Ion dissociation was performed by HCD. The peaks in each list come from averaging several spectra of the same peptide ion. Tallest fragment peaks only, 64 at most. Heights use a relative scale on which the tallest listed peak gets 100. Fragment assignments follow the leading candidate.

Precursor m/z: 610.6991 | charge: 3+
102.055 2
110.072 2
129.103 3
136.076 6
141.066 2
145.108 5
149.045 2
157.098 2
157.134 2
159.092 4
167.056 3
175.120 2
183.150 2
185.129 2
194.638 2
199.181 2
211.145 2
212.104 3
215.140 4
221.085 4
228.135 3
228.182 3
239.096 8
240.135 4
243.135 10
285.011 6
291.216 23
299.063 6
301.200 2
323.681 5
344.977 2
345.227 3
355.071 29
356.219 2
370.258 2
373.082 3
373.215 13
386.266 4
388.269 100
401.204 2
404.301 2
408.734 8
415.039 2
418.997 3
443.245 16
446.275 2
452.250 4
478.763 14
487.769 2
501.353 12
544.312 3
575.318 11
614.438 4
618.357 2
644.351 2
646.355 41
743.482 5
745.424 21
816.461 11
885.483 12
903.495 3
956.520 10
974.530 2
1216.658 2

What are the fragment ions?
291.216	y1
388.269	y2
194.638	y2++
501.353	y3
614.438	y4
743.482	y5
345.227	b2
446.275	b3
575.318	b4
646.355	b5
745.424	b6
816.461	b7
903.495	b8
974.530	b9
1216.658	b11
370.258	y2-H2O
885.483	b8-H2O
956.520	b9-H2O
618.357	a5
157.134	int. AL-CO
183.150	int. IP-CO
185.129	int. AL
211.145	int. IP
215.140	int. IT
243.135	int. LE
356.219	int. LEI
401.204	int. TEAV
102.055	Imm-E
145.108	whole tag

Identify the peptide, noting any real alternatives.
[iTRAQ4plex]-SITEAVASALEIIPK[iTRAQ4plex]
Conf.: 99%
Could also be: none

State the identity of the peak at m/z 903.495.
The identity of the m/z 903.495 peak is b8: the first 8 residues (SITEAVAS), charge 1+.